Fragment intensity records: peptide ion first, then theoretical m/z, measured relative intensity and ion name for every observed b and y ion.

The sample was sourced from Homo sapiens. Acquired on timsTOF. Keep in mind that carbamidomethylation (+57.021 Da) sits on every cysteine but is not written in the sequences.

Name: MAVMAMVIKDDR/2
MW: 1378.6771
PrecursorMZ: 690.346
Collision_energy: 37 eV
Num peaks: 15
290.146 27 y(2)
302.153 37 b(3)
405.173 23 y(3)
433.194 16 b(4)
504.231 40 b(5)
533.268 28 y(4)
635.271 33 b(6)
646.352 25 y(5)
734.340 28 b(7)
745.420 100 y(6)
876.461 20 y(7)
947.498 48 y(8)
1078.538 21 y(9)
1090.546 30 b(10)
1177.607 24 y(10)

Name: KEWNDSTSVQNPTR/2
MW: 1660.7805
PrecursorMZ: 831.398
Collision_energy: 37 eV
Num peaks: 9
373.219 100 y(3)
444.224 96 b(3)
615.321 38 y(5)
673.294 29 b(5)
902.469 31 y(8)
989.501 69 y(9)
1104.528 36 y(10)
1175.533 39 b(10)
1218.571 54 y(11)

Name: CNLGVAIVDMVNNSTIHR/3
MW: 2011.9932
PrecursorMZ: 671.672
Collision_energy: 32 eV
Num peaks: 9
388.165 25 b(3)
445.186 40 b(4)
544.255 35 b(5)
615.292 16 b(6)
699.862 92 y(12)²⁺
727.385 45 y(6)
735.380 77 y(13)²⁺
784.914 100 y(14)²⁺
869.967 21 y(16)²⁺

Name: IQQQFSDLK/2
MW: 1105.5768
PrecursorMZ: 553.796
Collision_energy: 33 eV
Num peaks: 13
242.150 43 b(2)
260.197 56 y(2)
370.208 100 b(3)
375.224 31 y(3)
462.256 15 y(4)
498.267 35 b(4)
609.324 41 y(5)
645.336 21 b(5)
737.383 72 y(6)
847.394 45 b(7)
865.441 86 y(7)
960.479 26 b(8)
993.500 20 y(8)